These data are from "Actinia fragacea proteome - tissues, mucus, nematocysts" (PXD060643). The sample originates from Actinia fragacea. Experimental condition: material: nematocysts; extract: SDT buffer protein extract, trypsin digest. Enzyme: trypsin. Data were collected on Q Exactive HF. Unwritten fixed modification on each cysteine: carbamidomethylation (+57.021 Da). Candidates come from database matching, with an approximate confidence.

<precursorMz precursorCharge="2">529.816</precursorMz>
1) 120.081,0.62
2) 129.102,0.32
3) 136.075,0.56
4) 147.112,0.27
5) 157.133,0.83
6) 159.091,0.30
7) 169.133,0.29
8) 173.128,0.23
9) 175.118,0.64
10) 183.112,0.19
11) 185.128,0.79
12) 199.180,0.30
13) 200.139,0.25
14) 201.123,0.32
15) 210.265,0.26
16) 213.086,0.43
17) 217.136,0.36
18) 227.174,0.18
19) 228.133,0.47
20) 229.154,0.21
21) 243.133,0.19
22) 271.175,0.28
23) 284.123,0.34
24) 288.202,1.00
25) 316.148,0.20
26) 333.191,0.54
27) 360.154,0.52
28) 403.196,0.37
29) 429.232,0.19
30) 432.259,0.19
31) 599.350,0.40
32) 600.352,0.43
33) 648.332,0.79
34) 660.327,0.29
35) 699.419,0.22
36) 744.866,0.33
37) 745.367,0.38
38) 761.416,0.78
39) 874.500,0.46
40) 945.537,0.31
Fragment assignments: 147.11 = y1 +K, 333.19 = y2 +W, 432.26 = y3 +V, 648.33 = y5 +SE, 761.42 = y6 +L, 874.50 = y7 +I, 945.54 = y8 +A, 185.13 = b2 +LA, 129.10 = y1-H2O, 157.13 = a2, 316.15 = SEV internal, 429.23 = LSEV internal, 159.09 = immonium W
Candidate peptides:
* LAILSEVWK (0.99)
Modifications: none | Elemental formula: C51H83N11O13 | Monoisotopic mass: 1057.6172 Da | Cleavages seen: 7 of 8 | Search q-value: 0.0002